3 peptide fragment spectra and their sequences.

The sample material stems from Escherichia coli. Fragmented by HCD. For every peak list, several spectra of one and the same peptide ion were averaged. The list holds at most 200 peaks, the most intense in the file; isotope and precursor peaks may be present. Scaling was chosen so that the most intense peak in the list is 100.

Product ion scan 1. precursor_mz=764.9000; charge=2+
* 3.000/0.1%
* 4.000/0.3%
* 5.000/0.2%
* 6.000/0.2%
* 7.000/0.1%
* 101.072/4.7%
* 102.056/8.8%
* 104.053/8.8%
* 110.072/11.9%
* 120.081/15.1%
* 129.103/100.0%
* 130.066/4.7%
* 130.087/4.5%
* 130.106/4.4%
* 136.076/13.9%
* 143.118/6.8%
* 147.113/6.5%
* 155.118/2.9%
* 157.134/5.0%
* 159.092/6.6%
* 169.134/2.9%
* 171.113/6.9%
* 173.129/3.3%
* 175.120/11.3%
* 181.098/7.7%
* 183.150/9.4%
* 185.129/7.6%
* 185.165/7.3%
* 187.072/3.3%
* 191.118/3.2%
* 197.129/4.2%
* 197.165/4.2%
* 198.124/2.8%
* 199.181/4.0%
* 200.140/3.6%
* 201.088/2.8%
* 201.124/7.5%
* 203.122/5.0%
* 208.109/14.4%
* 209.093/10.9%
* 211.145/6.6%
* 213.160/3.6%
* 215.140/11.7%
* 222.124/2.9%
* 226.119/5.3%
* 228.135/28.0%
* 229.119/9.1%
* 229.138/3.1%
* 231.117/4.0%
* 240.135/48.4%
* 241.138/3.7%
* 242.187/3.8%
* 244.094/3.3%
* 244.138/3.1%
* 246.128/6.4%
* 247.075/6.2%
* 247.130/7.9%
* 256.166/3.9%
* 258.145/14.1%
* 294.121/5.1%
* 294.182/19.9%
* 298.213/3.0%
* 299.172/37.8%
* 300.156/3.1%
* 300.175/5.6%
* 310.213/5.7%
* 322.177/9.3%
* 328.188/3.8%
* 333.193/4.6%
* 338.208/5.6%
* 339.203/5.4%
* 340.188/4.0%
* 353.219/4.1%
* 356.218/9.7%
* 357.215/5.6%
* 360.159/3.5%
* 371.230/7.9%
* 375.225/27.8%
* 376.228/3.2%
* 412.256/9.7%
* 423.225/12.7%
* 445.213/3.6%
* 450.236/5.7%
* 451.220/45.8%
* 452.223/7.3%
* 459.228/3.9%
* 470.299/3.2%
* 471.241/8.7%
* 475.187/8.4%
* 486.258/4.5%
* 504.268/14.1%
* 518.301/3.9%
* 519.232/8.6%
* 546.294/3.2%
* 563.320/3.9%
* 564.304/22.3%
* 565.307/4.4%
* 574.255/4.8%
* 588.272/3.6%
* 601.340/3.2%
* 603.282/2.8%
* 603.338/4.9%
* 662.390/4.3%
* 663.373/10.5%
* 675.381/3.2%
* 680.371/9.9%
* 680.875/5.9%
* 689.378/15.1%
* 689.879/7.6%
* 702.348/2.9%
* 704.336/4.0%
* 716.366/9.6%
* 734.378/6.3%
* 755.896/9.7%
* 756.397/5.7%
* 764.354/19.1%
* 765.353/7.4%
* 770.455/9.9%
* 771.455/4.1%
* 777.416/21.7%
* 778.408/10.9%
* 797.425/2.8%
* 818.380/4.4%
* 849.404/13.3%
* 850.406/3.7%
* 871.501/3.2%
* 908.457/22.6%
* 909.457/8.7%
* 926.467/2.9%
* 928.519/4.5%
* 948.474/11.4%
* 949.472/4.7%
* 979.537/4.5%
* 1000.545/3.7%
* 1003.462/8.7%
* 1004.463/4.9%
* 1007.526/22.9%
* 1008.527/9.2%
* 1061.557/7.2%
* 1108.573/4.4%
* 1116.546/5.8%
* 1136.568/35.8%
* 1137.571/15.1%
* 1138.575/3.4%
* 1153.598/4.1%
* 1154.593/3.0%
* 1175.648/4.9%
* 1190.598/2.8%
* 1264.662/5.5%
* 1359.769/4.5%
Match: QPLELVDMVEKLD
Assignment confidence: very strong
Elemental formula: C67H113N15O23S
Order not shown by the fragments: Q1-P2, L12-D13
Explained peaks: y2 247.130, y3 375.225, y4 504.268, y5 603.338, y6 734.378, y7 849.404, y8 948.474, y9 1061.557, y10 1190.598, b2 226.119, b3 339.203, b8 926.467, y2-H2O 229.119, y3-H2O 357.215, y4-H2O 486.258, y6-H2O 716.366, b2-H2O 208.109, b2-NH3 209.093, b3-NH3 322.177, b4-H2O 450.236, b4-NH3 451.220, b5-H2O 563.320, b5-NH3 564.304, b6-H2O 662.390, b6-NH3 663.373, b7-H2O 777.416, b8-H2O 908.457, b9-H2O 1007.526, b10-H2O 1136.568, b11-H2O 1264.662, b12-H2O++ 689.378, a1 101.072, a2 198.124, precursor-H2O++ 755.896, internal PL-CO 183.150, internal LV-CO 185.165, internal MV-CO 203.122, internal PL 211.145, internal LV 213.160, internal MV 231.117, internal EK-H2O 240.135, internal KL 242.187, internal DM 247.075, internal EK 258.145, internal LVD 328.188, internal LEL-H2O 338.208, internal PLE 340.188, internal EKL-H2O 353.219, internal LEL 356.218, internal MVE 360.159, internal EKL 371.230, internal VDMV 445.213, internal LVDM 459.228, internal VEKL 470.299, internal DMVE 475.187, imm(E) 102.056, imm(M) 104.053, internal EK-H2O iso1 241.138, y3 iso1 376.228, b4-NH3 iso1 452.223, b5-NH3 iso1 565.307, b12-H2O++ iso1 689.879, precursor-H2O++ iso1 756.397, b7-H2O iso1 778.408, y7 iso1 850.406, b8-H2O iso1 909.457, y8 iso1 949.472, b9-H2O iso1 1008.527, b10-H2O iso1 1137.571, b10-H2O iso2 1138.575

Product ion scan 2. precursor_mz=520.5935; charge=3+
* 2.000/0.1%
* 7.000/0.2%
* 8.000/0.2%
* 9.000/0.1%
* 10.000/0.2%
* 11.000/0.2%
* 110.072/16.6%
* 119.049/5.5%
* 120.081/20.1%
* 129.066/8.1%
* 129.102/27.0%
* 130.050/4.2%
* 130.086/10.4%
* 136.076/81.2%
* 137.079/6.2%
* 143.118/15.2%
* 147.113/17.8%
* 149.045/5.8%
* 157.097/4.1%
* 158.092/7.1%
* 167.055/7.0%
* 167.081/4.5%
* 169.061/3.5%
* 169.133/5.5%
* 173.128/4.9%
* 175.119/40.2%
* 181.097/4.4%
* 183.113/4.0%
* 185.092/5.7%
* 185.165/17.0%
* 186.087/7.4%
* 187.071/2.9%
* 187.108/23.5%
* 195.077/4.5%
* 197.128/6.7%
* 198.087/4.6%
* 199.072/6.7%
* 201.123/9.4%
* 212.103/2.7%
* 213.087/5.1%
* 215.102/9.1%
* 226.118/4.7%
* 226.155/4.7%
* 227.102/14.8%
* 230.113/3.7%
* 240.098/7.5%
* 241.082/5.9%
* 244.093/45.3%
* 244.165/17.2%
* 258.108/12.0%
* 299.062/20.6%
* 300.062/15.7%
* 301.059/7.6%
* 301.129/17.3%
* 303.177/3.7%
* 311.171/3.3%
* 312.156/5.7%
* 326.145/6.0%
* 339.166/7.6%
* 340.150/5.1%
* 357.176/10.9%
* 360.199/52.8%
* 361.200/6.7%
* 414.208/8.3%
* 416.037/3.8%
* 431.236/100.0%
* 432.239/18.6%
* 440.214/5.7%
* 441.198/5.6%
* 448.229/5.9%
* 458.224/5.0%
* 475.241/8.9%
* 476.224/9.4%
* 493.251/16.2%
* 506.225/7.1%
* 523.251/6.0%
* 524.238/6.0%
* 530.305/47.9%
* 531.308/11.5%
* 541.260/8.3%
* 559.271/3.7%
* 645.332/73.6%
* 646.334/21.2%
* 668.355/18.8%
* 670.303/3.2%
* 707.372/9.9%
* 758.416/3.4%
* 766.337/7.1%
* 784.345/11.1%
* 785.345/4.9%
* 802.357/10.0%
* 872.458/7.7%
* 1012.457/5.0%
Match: QEVTTEGGLDVAGQR
Assignment confidence: very strong
Elemental formula: C63H106N20O26
Order not shown by the fragments: Q1-E2
Explained peaks: y1 175.119, y2 303.177, y3 360.199, y4 431.236, y5 530.305, y6 645.332, y7 758.416, y9 872.458, b2 258.108, b3 357.176, b4 458.224, b5 559.271, b8 802.357, y1-NH3 158.092, y4-NH3 414.208, b2-H2O 240.098, b2-NH3 241.082, b3-H2O 339.166, b3-NH3 340.150, b4-H2O 440.214, b4-NH3 441.198, b5-H2O 541.260, b6-H2O 670.303, b8-H2O 784.345, b10-H2O 1012.457, a2 230.113, internal AG 129.066, internal EG-H2O 169.061, internal VT-CO 173.128, internal VT-H2O 183.113, internal GQ 186.087, internal EG 187.071, internal DV-CO 187.108, internal VT 201.123, internal DV 215.102, internal EGG 244.093, y3 iso1 361.200, y4 iso1 432.239, y5 iso1 531.308, y6 iso1 646.334, b8-H2O iso1 785.345

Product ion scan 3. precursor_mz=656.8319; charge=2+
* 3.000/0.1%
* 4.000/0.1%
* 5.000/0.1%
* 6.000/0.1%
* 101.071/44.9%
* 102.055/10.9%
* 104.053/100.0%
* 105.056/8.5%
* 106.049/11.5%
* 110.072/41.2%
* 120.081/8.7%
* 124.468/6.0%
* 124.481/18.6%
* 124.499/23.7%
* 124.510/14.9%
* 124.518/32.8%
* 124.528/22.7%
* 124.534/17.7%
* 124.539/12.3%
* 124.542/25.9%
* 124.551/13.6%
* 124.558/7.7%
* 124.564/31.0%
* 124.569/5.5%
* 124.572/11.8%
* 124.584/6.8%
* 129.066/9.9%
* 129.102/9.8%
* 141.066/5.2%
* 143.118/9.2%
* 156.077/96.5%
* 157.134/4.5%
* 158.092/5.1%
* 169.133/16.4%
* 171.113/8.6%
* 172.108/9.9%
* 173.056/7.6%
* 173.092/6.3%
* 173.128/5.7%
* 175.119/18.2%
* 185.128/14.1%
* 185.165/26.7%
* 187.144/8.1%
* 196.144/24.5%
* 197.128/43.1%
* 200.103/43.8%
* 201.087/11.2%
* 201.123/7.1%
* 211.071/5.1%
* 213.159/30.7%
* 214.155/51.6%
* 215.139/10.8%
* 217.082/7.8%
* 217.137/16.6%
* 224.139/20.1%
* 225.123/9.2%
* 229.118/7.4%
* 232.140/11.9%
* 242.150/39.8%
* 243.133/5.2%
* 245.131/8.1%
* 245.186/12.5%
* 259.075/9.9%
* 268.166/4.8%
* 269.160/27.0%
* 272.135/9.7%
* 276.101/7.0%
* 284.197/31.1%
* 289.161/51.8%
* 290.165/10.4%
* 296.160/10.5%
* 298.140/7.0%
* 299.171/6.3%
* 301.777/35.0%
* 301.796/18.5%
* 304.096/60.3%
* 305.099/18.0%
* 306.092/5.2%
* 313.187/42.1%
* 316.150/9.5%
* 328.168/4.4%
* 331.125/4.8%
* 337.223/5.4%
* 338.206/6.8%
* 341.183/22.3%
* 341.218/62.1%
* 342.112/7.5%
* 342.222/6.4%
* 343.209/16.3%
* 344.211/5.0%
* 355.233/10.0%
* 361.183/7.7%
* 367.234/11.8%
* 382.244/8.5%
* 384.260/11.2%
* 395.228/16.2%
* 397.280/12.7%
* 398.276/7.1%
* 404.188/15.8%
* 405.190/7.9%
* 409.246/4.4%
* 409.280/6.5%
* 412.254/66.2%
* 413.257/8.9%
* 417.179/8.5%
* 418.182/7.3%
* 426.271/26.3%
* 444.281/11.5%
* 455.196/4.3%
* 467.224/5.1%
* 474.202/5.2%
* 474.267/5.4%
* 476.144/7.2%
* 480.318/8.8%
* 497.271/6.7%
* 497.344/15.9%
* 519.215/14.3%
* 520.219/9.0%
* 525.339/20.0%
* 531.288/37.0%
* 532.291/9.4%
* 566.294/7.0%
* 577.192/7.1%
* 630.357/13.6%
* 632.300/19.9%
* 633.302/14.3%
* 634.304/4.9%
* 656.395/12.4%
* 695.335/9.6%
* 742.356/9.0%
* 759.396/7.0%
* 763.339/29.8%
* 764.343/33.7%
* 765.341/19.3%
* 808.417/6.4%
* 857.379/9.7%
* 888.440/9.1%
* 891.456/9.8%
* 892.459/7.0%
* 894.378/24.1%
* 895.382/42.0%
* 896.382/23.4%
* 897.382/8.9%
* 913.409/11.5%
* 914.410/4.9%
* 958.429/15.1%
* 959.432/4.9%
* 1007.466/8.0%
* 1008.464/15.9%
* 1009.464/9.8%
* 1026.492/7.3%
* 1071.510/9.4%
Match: QLLTDNMDILH
Assignment confidence: very strong
Elemental formula: C56H93N15O19S
Order not shown by the fragments: Q1-L2, N6-M7
Explained peaks: y1 156.077, y2 269.160, y3 382.244, y4 497.271, y6 742.356, y7 857.379, y8 958.429, y9 1071.510, b2 242.150, b3 355.233, b2-H2O 224.139, b2-NH3 225.123, b3-H2O 337.223, b3-NH3 338.206, b8-H2O 913.409, b9-H2O 1026.492, a1 101.071, a2 214.155, internal TDN 331.125, internal NMDI 474.202, internal DNMD 476.144, imm(M) 104.053, imm(H) 110.072, imm(M) iso1 105.056, b8-H2O iso1 914.410, y8 iso1 959.432